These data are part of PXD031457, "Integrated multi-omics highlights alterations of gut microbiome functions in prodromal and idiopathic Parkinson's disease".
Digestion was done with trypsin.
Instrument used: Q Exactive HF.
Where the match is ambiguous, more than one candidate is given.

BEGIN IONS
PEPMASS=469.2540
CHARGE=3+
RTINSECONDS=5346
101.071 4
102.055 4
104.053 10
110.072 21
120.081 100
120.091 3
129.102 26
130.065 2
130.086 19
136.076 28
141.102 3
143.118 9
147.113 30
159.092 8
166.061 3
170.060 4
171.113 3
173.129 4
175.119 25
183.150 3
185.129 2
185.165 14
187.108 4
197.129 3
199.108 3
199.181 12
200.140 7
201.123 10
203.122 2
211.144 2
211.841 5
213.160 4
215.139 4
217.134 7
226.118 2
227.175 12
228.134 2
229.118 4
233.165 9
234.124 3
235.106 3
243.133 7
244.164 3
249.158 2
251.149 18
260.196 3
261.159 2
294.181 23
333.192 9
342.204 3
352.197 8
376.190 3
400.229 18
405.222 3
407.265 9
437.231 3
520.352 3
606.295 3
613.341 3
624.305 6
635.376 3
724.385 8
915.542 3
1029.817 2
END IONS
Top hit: IHTASNFDLLFK
P(correct): 0.99
PTMs: none
Share of listed intensity explained: 57%
Residues whose order the peaks leave open: I1-H2, A4-N6
Identified fragments:
m/z 147.113: y_1
m/z 294.181: y_2
m/z 407.265: y_3
m/z 520.352: y_4
m/z 635.376: y_5
m/z 251.149: b_2
m/z 352.197: b_3
m/z 624.305: b_6
m/z 129.102: y_1-H2O
m/z 130.086: y_1-NH3
m/z 405.222: b_4-H2O
m/z 606.295: b_6-H2O
m/z 199.181: internal LL-CO
m/z 201.123: internal DL-CO
m/z 227.175: internal LL
m/z 229.118: internal DL
m/z 233.165: internal LF-CO
m/z 261.159: internal LF
m/z 342.204: internal DLL
m/z 110.072: Imm-H
m/z 120.081: Imm-F